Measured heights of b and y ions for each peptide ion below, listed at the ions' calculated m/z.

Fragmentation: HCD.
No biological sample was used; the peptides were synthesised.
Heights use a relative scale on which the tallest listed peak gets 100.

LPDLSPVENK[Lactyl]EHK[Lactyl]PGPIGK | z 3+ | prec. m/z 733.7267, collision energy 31
[147.113, 100] y1, [159.113, 9] y3++,
[204.134, 40] y2, [211.144, 16] b2,
[317.218, 4] y3, [326.171, 74] b3,
[414.271, 4] y4, [439.255, 8] b4,
[471.293, 9] y5, [526.287, 4] b5,
[568.345, 62] y6, [583.309, 5] b10++,
[674.865, 6] y11++, [716.359, 91] b12++,
[722.408, 2] b7, [739.386, 6] y12++,
[768.461, 13] y7, [788.920, 7] y13++,
[837.446, 96] y14++, [851.451, 2] b8,
[864.944, 12] b14++, [880.963, 41] y15++,
[893.455, 6] b15++, [905.520, 8] y8,
[937.505, 19] y16++, [995.018, 21] y17++,
[1043.544, 10] y18++, [1234.679, 2] y10,
[1431.711, 3] b12, [1477.765, 9] y12,
[1673.886, 1] y14

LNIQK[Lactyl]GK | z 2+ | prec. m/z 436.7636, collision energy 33
[147.113, 27] y1, [204.134, 22] y2,
[228.134, 69] b2, [341.218, 5] b3,
[363.711, 3] b6++, [380.222, 3] y6++,
[469.277, 4] b4, [532.309, 66] y4,
[645.393, 52] y5, [726.414, 37] b6,
[759.436, 100] y6

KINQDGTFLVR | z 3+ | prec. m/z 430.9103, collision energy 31
[175.119, 72] y1, [178.618, 2] b3++,
[194.139, 7] y3++, [242.186, 9] b2,
[242.648, 5] b4++, [267.674, 10] y4++,
[274.187, 86] y2, [300.161, 8] b5++,
[318.197, 1] y5++, [356.229, 7] b3,
[387.271, 100] y3, [484.288, 4] b4,
[509.272, 4] b9++, [534.340, 57] y4,
[599.315, 6] b5, [635.388, 6] y5,
[656.336, 8] b6, [692.409, 5] y6,
[757.384, 13] b7, [904.452, 9] b8

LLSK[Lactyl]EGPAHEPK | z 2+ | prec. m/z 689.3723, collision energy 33
[147.113, 10] y1, [227.175, 38] b2,
[244.166, 67] y2, [510.267, 17] y4,
[532.772, 12] y9++, [567.793, 9] b10++,
[576.288, 52] y10++, [632.830, 15] y11++,
[678.357, 21] y6, [735.378, 90] y7,
[864.421, 58] y8, [868.477, 14] b8,
[1005.536, 8] b9, [1064.537, 20] y9,
[1134.579, 25] b10, [1151.569, 100] y10

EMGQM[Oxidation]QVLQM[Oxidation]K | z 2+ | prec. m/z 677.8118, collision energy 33
[147.113, 62] y1, [261.090, 9] b2,
[294.148, 100] y2, [318.112, 8] b3,
[422.207, 34] y3, [455.230, 11] y7++,
[535.291, 100] y4, [634.359, 54] y5,
[762.418, 29] y6, [909.453, 40] y7,
[1094.533, 20] y9